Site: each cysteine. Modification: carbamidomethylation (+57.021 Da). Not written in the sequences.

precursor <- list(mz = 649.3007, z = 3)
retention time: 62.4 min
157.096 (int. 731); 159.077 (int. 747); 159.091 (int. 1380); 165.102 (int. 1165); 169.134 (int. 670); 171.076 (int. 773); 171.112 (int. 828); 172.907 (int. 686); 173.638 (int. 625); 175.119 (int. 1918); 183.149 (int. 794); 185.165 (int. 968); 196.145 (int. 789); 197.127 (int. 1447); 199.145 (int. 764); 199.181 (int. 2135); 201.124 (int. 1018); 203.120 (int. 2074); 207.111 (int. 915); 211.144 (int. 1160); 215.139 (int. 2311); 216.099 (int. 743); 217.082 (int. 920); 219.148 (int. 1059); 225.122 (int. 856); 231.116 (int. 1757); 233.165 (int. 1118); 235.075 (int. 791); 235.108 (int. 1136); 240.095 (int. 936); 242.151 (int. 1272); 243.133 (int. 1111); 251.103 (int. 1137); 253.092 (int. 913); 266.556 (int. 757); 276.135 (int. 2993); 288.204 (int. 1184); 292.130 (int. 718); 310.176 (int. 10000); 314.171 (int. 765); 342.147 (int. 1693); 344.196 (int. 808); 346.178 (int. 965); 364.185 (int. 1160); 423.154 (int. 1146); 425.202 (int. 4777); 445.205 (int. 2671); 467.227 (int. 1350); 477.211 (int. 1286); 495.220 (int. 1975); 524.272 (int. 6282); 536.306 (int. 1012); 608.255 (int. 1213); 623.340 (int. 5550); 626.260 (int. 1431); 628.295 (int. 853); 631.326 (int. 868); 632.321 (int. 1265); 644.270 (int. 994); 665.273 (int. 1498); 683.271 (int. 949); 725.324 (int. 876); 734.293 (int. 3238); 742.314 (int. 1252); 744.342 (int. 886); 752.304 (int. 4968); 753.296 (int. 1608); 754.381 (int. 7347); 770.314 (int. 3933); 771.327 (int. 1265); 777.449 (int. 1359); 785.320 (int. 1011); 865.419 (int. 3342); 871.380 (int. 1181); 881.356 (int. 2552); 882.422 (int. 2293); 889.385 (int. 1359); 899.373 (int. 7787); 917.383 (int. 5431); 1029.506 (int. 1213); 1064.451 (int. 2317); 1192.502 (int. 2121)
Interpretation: ELDHMGSFFQMVVDYK, 99%
PTMs: none
Elemental formula: C88H128N20O26S2
Theoretical neutral mass: 1944.8750 Da
Error: +2.7 ppm
Bonds covered: 12 of 15
Observed mass: 1944.880 Da
Fragment matches: 310.176 [y2+], 425.202 [y3+], 524.272 [y4+], 623.340 [y5+], 754.381 [y6+], 1029.506 [y8+], 243.133 [b2+], 495.220 [b4+], 626.260 [b5+], 342.147 [b6++], 770.314 [b7+], 917.383 [b8+], 1064.451 [b9+], 1192.502 [b10+], 865.419 [y7-NH3+], 225.122 [b2-H2O+], 477.211 [b4-H2O+], 608.255 [b5-H2O+], 665.273 [b6-H2O+], 752.304 [b7-H2O+], 899.373 [b8-H2O+], 215.139 [a2+], 467.227 [a4+], 742.314 [a7+], 889.385 [a8+], 199.145 [internal VV], 203.120 [internal MV-CO], 207.111 [internal SF-CO], 231.116 [internal MV], 235.108 [internal SF], 253.092 [internal DH], 276.135 [internal FQ], 292.130 [internal GSF], 314.171 [internal VVD]

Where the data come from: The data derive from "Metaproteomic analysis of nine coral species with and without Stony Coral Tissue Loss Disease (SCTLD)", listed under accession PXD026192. Sample details: organism: Dichocoenia stokesii; material: coral nubbin (tissue with skeleton). Digested with trypsin. Run on Orbitrap Fusion Lumos.